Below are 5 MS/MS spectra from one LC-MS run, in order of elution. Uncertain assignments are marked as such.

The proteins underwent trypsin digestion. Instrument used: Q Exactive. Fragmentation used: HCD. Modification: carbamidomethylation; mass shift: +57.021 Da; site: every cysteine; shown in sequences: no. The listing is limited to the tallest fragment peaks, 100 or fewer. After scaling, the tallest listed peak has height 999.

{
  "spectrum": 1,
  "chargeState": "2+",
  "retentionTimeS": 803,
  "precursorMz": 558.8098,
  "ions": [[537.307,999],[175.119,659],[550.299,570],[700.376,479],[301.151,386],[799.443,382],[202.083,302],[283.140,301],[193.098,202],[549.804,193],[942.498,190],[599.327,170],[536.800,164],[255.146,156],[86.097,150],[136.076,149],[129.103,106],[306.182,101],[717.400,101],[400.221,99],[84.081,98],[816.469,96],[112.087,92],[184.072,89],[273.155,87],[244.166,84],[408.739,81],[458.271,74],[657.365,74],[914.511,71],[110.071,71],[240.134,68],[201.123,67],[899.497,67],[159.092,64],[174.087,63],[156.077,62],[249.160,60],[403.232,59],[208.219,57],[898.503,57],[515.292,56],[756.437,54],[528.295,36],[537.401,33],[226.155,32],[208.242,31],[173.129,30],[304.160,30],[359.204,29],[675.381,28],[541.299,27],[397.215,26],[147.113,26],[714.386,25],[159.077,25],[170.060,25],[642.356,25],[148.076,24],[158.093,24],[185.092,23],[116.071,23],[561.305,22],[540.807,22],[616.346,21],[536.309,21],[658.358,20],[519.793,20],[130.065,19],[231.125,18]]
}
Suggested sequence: [+43.0058]-GTVVTGRVER
Estimated confidence: 85%
Next best: other 15%
Peak labels: 112.087 [imm. R-NH3]; 158.093 [y1-NH3]; 159.077 [int(TG)]; 173.129 [int(TV-CO)]; 174.087 [a2]; 175.119 [y1]; 184.072 [b2-H2O]; 201.123 [int(TV)]; 202.083 [b2]; 273.155 [a3]; 283.140 [b3-H2O]; 301.151 [b3]; 304.160 [y2]; 359.204 [y6(2+)]; 400.221 [b4]; 403.232 [y3]; 408.739 [y7(2+)]; 458.271 [y8(2+)]; 549.804 [prec-H2O(2+)]; 550.299 [prec-NH3(2+)]; 599.327 [y5-NH3]; 616.346 [y5]; 700.376 [y6-NH3]; 714.386 [b7]; 717.400 [y6]; 799.443 [y7-NH3]; 816.469 [y7]; 898.503 [y8-NH3]; 914.511 [a9]; 942.498 [b9]

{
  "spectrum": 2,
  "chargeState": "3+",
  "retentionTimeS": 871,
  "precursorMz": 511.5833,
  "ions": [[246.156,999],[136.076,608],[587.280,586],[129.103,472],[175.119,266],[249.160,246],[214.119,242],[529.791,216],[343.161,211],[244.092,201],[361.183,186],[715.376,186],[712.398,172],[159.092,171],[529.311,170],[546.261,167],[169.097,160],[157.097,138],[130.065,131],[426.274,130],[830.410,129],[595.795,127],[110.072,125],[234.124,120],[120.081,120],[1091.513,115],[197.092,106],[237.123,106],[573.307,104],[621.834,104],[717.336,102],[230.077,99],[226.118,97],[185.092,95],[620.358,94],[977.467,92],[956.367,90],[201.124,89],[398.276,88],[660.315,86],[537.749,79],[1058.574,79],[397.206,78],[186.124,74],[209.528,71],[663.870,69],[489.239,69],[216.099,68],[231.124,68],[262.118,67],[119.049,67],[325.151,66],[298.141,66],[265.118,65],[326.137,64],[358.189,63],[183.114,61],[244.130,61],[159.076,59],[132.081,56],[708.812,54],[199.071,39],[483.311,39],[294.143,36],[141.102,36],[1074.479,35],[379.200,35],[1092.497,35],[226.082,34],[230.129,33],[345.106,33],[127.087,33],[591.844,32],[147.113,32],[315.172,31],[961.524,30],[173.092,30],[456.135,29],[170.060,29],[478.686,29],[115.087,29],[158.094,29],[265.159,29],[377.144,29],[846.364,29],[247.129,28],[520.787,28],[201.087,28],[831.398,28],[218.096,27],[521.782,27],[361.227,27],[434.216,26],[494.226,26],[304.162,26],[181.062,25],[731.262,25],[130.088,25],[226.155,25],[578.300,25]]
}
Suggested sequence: VNEVNFDKPEN[+0.9840]AR
Estimated confidence: 99%
Next best: -
Peak labels: 120.081 [imm. F]; 158.094 [y1-NH3]; 175.119 [y1]; 186.124 [a2]; 197.092 [b2-NH3]; 214.119 [b2]; 216.099 [int(NE-CO)]; 226.082 [int(NE-H2O)]; 226.155 [int(KP)]; 234.124 [int(NF-CO)]; 244.092 [int(NE)]; 244.130 [int(DK)]; 246.156 [y2]; 262.118 [int(NF)]; 294.143 [y5(2+)]; 325.151 [b3-H2O]; 326.137 [b3-NH3]; 343.161 [b3]; 358.189 [y6(2+)]; 361.183 [y3]; 377.144 [int(NFD)]; 489.239 [y8(2+)]; 537.749 [y9-NH3(2+)]; 546.261 [y9(2+)]; 587.280 [y5]; 595.795 [y10(2+)]; 660.315 [y11(2+)]; 715.376 [y6]; 717.336 [y12(2+)]; 830.410 [y7]; 977.467 [y8]; 1074.479 [y9-NH3]; 1091.513 [y9]

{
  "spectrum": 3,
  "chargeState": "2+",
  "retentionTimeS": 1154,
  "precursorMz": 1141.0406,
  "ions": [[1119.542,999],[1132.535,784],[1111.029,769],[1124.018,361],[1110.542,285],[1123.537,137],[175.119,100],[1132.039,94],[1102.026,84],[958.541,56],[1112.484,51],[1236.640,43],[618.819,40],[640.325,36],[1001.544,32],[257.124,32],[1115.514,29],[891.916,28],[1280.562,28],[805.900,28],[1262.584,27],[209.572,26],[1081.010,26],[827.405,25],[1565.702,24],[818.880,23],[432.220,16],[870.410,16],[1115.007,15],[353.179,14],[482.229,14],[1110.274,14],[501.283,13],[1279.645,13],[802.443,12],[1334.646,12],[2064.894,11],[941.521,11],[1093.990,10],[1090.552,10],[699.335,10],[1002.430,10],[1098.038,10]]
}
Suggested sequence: no confident match

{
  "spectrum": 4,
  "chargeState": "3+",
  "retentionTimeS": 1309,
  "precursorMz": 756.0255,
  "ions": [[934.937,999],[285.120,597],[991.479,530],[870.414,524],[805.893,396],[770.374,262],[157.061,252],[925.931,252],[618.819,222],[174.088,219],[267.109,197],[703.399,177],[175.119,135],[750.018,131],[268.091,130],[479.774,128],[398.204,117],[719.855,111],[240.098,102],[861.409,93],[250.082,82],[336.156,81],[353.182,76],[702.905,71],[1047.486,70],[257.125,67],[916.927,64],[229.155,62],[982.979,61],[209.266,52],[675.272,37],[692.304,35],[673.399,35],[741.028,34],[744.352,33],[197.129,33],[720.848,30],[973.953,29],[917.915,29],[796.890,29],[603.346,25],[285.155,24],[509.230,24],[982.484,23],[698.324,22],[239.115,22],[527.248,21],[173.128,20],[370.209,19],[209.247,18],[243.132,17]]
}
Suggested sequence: [+27.9949]-QQIEEATSDYDREKLQER
Estimated confidence: 90%
Next best: -
Peak labels: 157.061 [b1]; 175.119 [y1]; 243.132 [int(IE)]; 257.125 [a2]; 267.109 [b2-H2O]; 268.091 [b2-NH3]; 285.120 [b2]; 370.209 [a3]; 398.204 [b3]; 479.774 [y7(2+)]; 527.248 [b4]; 618.819 [y9(2+)]; 673.399 [y5]; 719.855 [y11(2+)]; 750.018 [prec-H2O(3+)]; 770.374 [y12(2+)]; 796.890 [y13-H2O(2+)]; 805.893 [y13(2+)]; 861.409 [y14-H2O(2+)]; 870.414 [y14(2+)]; 925.931 [y15-H2O(2+)]; 934.937 [y15(2+)]; 991.479 [y16(2+)]

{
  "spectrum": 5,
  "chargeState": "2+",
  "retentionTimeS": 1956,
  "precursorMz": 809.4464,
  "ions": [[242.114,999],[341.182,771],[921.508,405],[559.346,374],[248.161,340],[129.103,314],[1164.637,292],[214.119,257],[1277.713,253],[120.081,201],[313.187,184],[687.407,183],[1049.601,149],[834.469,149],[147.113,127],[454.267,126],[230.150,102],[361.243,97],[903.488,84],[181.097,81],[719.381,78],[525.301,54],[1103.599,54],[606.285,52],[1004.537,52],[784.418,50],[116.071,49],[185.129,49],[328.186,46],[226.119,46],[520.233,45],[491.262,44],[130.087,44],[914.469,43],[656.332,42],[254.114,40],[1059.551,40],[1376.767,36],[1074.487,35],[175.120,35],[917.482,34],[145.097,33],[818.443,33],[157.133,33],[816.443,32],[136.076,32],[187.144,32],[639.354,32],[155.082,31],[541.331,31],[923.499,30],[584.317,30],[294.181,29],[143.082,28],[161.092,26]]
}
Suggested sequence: [+27.9949]-NVVLDKSFGAPTITK
Estimated confidence: 90%
Next best: -
Peak labels: 120.081 [imm. F]; 129.103 [y1-H2O]; 130.087 [y1-NH3]; 147.113 [y1]; 214.119 [a2]; 226.119 [int(GAP)]; 230.150 [y2-H2O]; 242.114 [b2]; 248.161 [y2]; 313.187 [a3]; 328.186 [int(VLD)]; 341.182 [b3]; 361.243 [y3]; 454.267 [b4]; 525.301 [y10(2+)]; 541.331 [y5-H2O]; 559.346 [y5]; 639.354 [y12(2+)]; 687.407 [y7]; 784.418 [b7]; 834.469 [y8]; 903.488 [y9-H2O]; 914.469 [b8-NH3]; 921.508 [y9]; 1049.601 [y10]; 1059.551 [b10]; 1164.637 [y11]; 1277.713 [y12]; 1376.767 [y13]